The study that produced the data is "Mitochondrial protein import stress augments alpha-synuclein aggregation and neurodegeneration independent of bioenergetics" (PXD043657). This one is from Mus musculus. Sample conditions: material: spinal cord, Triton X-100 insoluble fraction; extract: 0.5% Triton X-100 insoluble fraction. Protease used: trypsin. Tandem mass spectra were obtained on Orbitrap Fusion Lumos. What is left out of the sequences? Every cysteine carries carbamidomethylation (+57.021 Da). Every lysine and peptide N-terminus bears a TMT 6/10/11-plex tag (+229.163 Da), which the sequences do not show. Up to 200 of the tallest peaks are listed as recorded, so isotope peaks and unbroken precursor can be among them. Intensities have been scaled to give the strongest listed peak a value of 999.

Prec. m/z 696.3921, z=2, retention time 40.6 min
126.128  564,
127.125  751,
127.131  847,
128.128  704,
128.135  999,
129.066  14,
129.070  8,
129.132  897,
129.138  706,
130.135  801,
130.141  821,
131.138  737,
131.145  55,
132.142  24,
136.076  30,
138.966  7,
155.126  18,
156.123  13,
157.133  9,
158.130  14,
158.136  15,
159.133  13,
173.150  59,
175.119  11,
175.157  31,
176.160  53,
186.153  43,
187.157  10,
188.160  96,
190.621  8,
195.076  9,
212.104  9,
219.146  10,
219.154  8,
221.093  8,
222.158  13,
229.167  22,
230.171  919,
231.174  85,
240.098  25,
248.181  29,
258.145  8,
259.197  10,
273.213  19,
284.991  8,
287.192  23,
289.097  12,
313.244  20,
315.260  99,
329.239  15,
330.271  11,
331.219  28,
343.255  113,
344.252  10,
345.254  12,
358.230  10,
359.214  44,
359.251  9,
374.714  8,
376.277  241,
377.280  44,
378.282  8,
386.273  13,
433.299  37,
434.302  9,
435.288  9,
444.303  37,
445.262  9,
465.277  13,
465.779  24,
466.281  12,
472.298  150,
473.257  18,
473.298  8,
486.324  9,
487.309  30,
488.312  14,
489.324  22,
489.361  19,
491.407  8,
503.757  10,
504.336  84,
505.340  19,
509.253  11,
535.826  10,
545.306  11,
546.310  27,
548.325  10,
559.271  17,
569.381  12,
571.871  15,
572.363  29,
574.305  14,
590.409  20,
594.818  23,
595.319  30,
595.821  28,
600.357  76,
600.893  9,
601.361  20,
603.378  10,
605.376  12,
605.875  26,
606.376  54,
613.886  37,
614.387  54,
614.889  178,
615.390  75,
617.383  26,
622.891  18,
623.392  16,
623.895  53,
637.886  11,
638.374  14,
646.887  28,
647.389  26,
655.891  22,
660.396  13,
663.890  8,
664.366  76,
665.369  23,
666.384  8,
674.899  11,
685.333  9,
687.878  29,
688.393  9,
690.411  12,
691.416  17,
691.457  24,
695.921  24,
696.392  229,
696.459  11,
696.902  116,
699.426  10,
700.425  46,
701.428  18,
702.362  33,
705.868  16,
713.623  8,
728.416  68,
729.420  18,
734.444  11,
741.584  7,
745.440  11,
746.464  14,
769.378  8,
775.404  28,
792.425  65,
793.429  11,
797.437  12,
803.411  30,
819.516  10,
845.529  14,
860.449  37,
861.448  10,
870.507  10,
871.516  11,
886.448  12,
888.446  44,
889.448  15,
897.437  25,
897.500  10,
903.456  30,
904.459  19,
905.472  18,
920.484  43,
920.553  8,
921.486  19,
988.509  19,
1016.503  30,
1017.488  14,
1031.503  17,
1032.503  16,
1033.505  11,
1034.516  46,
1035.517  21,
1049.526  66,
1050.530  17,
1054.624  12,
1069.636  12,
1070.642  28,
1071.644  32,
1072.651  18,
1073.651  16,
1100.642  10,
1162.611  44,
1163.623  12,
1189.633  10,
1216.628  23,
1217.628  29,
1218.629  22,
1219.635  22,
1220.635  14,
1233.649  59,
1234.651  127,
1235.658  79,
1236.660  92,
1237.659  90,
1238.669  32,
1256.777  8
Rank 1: LEQQCQK (prob. 99%)
Elemental formula: C53[13C]8H104N14[15N]2O18S; Calculated monoisotopic mass: 1390.7644 Da; Mass error: +3.7 ppm; Source protein: Exocyst complex component 5 (Exoc5, Q3TPX4); Organism: Mus musculus; Observed mass: 1390.770 Da; Order taken from the database: none
Explained peaks: tag reporter at 126.128, tag reporter at 127.125, tag reporter at 127.131, tag reporter at 128.128, tag reporter at 128.135, tag reporter at 129.132, tag reporter at 129.138, tag reporter at 130.135, tag reporter at 130.141, tag reporter at 131.138, tag reporter at 131.145, tag reporter isotope at 132.142, whole tag at 230.171, whole tag isotope at 231.174, a1 at 315.260, b1 at 343.255, y1-NH3 at 359.251, y1 at 376.277, y1 isotope at 377.280, y1 2nd isotope at 378.282, a2 at 444.303, b2 at 472.298, b2 isotope at 473.298, y2-H2O at 486.324, y2-NH3 at 487.309, y2-NH3 isotope at 488.312, y2 at 504.336, y2 isotope at 505.340, a3 at 572.363, b3 at 600.357, b3 isotope at 601.361, y3 at 664.366, y3 isotope at 665.369, p-NH3 2+ at 687.878, p 2+ at 696.392, a4 at 700.425, a4 isotope at 701.428, b4 at 728.416, b4 isotope at 729.420, y4-NH3 at 775.404, y4 at 792.425, y4 isotope at 793.429, a5 at 860.449, a5 isotope at 861.448, b5 at 888.446, b5 isotope at 889.448, y5-NH3 at 903.456, y5 at 920.484, y5 isotope at 921.486, a6 at 988.509, b6 at 1016.503, y6 at 1049.526, y6 isotope at 1050.530
Likely interfering peptide: ENTQTTIK (2+, m/z 696.91): b2 at 473.257, y2 at 489.361, b3 at 574.305, y3 at 590.409, y4 at 691.457, b4 at 702.362, b5 at 803.411, y5 at 819.516, b6 at 904.459